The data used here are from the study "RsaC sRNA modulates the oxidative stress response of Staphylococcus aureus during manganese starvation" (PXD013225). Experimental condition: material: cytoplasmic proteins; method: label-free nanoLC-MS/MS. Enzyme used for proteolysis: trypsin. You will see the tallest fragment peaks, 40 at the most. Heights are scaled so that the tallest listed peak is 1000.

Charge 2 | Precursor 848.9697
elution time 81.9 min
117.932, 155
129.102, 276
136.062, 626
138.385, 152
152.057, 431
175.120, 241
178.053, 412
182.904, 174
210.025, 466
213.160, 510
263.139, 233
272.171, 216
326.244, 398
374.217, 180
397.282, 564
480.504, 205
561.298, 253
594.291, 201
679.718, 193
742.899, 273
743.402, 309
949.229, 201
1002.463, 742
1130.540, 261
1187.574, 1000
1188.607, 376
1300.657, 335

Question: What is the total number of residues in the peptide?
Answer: Length: 16 residues.

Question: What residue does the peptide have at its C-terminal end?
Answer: The residue is arginine (R).

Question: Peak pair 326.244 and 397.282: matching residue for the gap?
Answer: The interval measures 71.038 and matches alanine (A), residue mass 71.037.

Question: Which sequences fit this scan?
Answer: VILAIGKGDNVQDAQR
Probability correct: 0.99

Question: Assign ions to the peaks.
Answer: y1 at 175.120; y3 at 374.217; y9 at 1002.463; y10 at 1130.540; y11 at 1187.574; y11++ at 594.291; y12 at 1300.657; y14++ at 742.899; b2 at 213.160; b3 at 326.244; b4 at 397.282; y14++ isotope at 743.402